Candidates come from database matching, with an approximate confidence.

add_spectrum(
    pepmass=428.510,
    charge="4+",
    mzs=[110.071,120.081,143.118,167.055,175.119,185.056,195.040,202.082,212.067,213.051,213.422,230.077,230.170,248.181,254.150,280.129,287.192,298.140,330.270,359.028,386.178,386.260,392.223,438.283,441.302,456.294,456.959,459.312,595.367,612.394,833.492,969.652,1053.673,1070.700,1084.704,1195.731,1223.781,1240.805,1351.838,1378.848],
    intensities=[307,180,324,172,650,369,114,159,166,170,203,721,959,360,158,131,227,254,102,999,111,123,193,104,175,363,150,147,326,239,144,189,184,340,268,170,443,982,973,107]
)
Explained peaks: y1 (175.12), a2 (202.08), b2-H2O (212.07), b2-NH3 (213.05), b2 (230.08), intact tag (230.17), internal-PAIR (438.28), internal-TK(tmt)-H2O (441.30), y10(3+) (456.96), internal-TK(tmt) (459.31), y5-NH3 (595.37), y5 (612.39), y6 (969.65), y7-NH3 (1053.67), y7 (1070.70), y9-NH3 (1223.78), y9 (1240.81), y10-NH3 (1351.84)
Match: DNIQGITK(tmt)PAIRR - 99%
Monoisotopic mass: 1710.0103 Da
Backbone bonds with an ion: 7 of 12
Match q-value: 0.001
Species: Homo sapiens
Residues whose order the peaks leave open: D1-N2, G5-I6, P9-R12

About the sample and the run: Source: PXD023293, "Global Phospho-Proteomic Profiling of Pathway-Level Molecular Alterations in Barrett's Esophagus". The sample under study is from Homo sapiens. Conditions of this sample: material: esophageal biopsy; multiplexed: Barrett's esophagus, paired adjacent normal and non-Barrett's control biopsies. Digested with trypsin. The spectra were recorded on Q Exactive HF-X. These are deconvoluted peaks, so an ion of higher charge, the precursor included, can appear at its 1+ m/z.